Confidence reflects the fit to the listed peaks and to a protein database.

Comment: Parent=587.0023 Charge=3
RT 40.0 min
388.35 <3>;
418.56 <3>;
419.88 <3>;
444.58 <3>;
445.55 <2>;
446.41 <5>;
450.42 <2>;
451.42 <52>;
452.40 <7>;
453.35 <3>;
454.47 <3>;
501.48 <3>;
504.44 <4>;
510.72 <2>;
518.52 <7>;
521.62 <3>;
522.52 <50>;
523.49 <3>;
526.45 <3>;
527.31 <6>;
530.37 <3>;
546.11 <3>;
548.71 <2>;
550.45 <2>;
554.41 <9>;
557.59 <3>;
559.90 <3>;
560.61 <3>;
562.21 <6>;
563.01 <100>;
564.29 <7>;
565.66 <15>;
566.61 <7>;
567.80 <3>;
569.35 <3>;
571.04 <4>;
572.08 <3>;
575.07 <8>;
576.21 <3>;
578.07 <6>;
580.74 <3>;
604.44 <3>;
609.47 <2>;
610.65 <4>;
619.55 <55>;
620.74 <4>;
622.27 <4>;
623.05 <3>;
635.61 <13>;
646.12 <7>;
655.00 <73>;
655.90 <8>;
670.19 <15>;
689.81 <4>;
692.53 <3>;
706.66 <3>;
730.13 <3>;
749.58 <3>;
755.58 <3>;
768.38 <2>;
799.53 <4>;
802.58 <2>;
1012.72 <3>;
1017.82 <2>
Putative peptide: (tmtpro)-LM(ox)DGTSQALAK(tmtpro) (0.99)
Modifications: a TMTpro tag on the N-terminus, oxidation on M2 and a TMTpro tag on K11; Molecular formula: C63[13C]14H133N15[15N]4O24S; Calculated monoisotopic mass: 1757.9843 Da; Error: +0.5 ppm; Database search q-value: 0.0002; Taxon: Homo sapiens
Marked peaks:
388.35 <3> ?;
418.56 <3> ?;
419.88 <3> ?;
444.58 <3> ?;
445.55 <2> ?;
446.41 <5> ?;
450.42 <2> ?;
451.42 <52> y1;
452.40 <7> y1 isotope;
453.35 <3> ?;
454.47 <3> ?;
501.48 <3> ?;
504.44 <4> ?;
510.72 <2> ?;
518.52 <7> ?;
521.62 <3> ?;
522.52 <50> y2;
523.49 <3> y2 isotope;
526.45 <3> ?;
527.31 <6> ?;
530.37 <3> ?;
546.11 <3> ?;
548.71 <2> ?;
550.45 <2> ?;
554.41 <9> ?;
557.59 <3> ?;
559.90 <3> ?;
560.61 <3> ?;
562.21 <6> ?;
563.01 <100> b8^2+;
564.29 <7> ?;
565.66 <15> b2;
566.61 <7> b2 isotope;
567.80 <3> ?;
569.35 <3> ?;
571.04 <4> ?;
572.08 <3> ?;
575.07 <8> ?;
576.21 <3> ?;
578.07 <6> ?;
580.74 <3> ?;
604.44 <3> ?;
609.47 <2> ?;
610.65 <4> ?;
619.55 <55> b9^2+;
620.74 <4> ?;
622.27 <4> ?;
623.05 <3> ?;
635.61 <13> y3;
646.12 <7> ?;
655.00 <73> b10^2+;
655.90 <8> ?;
670.19 <15> ?;
689.81 <4> ?;
692.53 <3> ?;
706.66 <3> y4;
730.13 <3> ?;
749.58 <3> ?;
755.58 <3> ?;
768.38 <2> ?;
799.53 <4> ?;
802.58 <2> ?;
1012.72 <3> ?;
1017.82 <2> ?

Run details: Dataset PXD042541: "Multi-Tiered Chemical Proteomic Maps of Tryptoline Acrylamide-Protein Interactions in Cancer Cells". This sample is of Homo sapiens origin. Conditions of this sample: strain: Ramos; material: cells. The proteins had been digested by trypsin. Acquired with CID fragmentation. Fragment tolerance: 0.5 m/z.